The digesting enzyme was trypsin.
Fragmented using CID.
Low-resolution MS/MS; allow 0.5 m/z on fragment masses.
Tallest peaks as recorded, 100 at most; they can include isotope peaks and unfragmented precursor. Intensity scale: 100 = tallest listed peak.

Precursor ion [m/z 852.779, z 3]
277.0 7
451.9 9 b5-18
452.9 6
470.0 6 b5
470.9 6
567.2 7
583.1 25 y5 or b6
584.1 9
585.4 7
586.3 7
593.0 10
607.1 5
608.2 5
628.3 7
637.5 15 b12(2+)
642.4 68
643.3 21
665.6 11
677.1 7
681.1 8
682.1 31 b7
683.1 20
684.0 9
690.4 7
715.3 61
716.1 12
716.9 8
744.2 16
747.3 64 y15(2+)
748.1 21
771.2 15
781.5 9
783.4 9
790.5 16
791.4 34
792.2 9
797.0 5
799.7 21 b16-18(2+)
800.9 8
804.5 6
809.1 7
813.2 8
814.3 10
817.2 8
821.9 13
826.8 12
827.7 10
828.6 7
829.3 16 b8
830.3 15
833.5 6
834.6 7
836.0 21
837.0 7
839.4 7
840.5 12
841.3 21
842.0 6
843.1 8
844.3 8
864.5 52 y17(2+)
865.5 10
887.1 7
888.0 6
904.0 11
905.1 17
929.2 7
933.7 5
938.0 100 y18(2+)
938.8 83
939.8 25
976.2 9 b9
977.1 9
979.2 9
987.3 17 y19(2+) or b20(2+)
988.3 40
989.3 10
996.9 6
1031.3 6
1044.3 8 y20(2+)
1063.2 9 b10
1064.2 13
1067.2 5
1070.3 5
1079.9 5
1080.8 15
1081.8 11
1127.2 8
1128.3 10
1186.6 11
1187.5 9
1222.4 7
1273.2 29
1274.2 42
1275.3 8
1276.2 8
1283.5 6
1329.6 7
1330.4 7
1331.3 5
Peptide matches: {"[Gln->pyro-Glu]-QLSSALVFFSNPVTAASAAQSLHAR": "90%"}
Modified residues: cyclisation to pyroglutamate on the N-terminus; Calculated monoisotopic mass: 2555.3132 Da; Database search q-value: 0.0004; Order not fixed by the main ion series: Q1-A5, L6-V7, N11-P12, V13-R25